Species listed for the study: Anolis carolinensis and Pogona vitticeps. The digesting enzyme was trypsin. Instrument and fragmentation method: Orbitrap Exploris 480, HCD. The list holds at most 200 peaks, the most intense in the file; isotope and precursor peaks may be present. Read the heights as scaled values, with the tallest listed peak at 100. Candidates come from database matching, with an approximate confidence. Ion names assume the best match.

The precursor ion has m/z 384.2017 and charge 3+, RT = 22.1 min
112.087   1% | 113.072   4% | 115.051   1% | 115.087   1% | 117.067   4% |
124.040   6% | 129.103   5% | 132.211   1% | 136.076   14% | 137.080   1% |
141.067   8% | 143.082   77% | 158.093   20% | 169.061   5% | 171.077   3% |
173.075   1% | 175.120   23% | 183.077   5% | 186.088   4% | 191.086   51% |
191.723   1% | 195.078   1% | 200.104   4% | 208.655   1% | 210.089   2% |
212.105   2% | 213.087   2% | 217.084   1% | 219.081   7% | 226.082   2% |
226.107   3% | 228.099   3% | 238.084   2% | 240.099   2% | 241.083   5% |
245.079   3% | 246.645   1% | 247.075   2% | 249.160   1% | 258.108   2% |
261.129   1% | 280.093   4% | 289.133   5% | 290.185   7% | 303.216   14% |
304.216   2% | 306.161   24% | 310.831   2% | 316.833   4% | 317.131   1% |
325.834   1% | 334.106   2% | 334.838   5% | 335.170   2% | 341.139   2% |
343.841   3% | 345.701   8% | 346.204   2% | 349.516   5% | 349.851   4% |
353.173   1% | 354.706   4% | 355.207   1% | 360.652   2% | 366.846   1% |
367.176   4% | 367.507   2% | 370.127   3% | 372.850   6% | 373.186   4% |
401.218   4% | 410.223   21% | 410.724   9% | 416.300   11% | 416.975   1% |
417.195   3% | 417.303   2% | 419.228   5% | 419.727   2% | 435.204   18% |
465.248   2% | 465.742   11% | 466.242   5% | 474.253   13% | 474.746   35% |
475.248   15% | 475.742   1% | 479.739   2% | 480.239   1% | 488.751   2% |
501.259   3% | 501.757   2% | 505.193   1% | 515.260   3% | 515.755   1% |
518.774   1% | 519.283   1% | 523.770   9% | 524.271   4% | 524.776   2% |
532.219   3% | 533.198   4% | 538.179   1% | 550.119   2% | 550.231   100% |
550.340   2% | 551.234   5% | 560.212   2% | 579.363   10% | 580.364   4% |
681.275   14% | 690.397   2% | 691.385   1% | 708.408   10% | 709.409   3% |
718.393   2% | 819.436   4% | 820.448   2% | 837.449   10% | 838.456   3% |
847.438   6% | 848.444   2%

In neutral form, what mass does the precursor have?
Taking the proton mass 1.00728 off the m/z and then multiplying by 3 gives 1149.583 Da.

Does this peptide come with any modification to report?
Negative.

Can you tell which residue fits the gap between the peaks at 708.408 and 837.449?
Delta = 129.041; match: glutamate (E) (residue mass 129.043).

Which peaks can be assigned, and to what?
imm R-NH3 112.087
imm Y 136.076
imm Y M+1 137.080
a2 158.093
b2-NH3 169.061
y1 175.120
b2 186.088
y3++ 208.655
y4++ 290.185
y2 303.216
y2 M+1 304.216
y5-H2O++ 345.701
y5-H2O++ M+1 346.204
y5++ 354.706
y5++ M+1 355.207
y6-H2O++ 410.223
y6-H2O++ M+1 410.724
y3 416.300
y3 M+1 417.303
y6++ 419.228
y6++ M+1 419.727
y7-H2O++ 474.253
y7-NH3++ 474.746
y7-NH3++ M+1 475.248
b8-H2O++ 479.739
b8-H2O++ M+1 480.239
y8++ 518.774
y4 579.363
y4 M+1 580.364
y5-H2O 690.397
y5-NH3 691.385
y5 708.408
y5 M+1 709.409
y6-H2O 819.436
y6 837.449
y6 M+1 838.456

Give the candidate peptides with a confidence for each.
NAQEEYIKR [0.99]

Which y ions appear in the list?
y1, y2, y3, y4, y5, y6 and y8.

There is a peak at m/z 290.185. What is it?
The signal at m/z 290.185 corresponds to y4++, namely the last 4 residues (YIKR), charge 2+.

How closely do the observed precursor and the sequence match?
The error is +4.7 ppm relative to the theoretical m/z of 384.1999.

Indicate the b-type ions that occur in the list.
b2.